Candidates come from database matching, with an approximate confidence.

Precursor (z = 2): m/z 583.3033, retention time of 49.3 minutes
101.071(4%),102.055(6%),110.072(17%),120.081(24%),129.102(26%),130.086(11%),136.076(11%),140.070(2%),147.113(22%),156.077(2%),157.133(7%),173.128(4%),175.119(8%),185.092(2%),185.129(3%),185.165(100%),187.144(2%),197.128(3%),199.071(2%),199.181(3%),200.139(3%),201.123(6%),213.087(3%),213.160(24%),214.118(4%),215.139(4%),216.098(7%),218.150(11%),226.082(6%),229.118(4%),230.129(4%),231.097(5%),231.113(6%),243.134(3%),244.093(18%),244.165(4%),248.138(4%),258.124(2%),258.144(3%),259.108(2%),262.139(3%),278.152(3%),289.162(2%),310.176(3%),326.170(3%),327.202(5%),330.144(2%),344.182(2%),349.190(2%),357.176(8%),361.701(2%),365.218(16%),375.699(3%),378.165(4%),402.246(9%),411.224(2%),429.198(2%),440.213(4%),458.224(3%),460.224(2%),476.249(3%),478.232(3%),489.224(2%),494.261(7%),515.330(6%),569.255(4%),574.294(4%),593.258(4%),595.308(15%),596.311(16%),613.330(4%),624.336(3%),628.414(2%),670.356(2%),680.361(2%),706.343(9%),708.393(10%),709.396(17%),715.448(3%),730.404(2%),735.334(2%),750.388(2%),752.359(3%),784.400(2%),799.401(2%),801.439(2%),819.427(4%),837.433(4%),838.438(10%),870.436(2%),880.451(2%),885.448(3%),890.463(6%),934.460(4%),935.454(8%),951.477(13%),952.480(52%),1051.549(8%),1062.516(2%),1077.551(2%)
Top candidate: QFAILDEAMK [0.99]
Modified residues: none
Elemental formula: C52H84N12O16S
Calculated mass: 1164.5849 Da
Precursor mass error: +6.1 ppm
Cleavages seen: 8 of 9
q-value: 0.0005
Fragment ions: 129.102 = y(1)-H2O, 120.081 = immonium F, 147.113 = y(1), 130.086 = y(1)-NH3, 706.343 = y(6), 890.463 = y(8), 102.055 = immonium E, 819.427 = y(7), 574.294 = precursor-H2O 2+, 101.071 = a(1), 593.258 = y(5), 248.138 = a(2), 478.232 = y(4), 278.152 = y(2), 258.124 = b(2)-H2O, 799.401 = b(7)-H2O, 330.144 = b(3)-NH3, 349.190 = y(3), 670.356 = b(6)-H2O, 259.108 = b(2)-NH3, 870.436 = b(8)-H2O, 460.224 = y(4)-H2O

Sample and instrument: Protease for the digest: trypsin. Mass spectrometer used: Q Exactive HF-X.